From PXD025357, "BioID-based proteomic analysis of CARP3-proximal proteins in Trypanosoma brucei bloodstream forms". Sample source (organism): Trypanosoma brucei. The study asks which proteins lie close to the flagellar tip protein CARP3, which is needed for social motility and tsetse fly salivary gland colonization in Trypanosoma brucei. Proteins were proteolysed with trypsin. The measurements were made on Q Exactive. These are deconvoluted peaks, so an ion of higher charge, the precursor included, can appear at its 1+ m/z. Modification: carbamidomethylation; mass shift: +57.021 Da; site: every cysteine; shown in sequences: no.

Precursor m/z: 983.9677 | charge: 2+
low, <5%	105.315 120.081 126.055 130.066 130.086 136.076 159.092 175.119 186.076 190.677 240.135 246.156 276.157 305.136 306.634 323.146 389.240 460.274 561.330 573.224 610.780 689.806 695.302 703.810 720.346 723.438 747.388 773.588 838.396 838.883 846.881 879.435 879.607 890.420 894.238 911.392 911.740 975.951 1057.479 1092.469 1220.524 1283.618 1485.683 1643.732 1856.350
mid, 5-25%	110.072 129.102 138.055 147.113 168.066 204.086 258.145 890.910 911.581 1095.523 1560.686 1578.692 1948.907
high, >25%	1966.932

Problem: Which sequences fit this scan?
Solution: KYFSGHENEQWTAIEK (99%)

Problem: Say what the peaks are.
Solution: y(1) 147.113 | y(2) 276.157 | y(3) 389.240 | y(4) 460.274 | y(5) 561.330 | y(14)²⁺ 838.396 | b(6) 720.346 | b(9) 1092.469 | b(10) 1220.524 | b(10)²⁺ 610.780 | b(11)²⁺ 703.810 | b(13) 1578.692 | y(1)-H2O 129.102 | y(1)-NH3 130.086 | y(2)-H2O 258.145 | y(15)-NH3²⁺ 911.392 | b(11)-NH3²⁺ 695.302 | b(13)-H2O 1560.686 | prec 1966.932 | immonium H 110.072 | immonium F 120.081 | immonium Y 136.076 | immonium W 159.092

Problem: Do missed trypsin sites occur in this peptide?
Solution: missed=1; after K1.

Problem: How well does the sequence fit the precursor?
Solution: Calculated m/z: 983.9683; error: -0.6 ppm.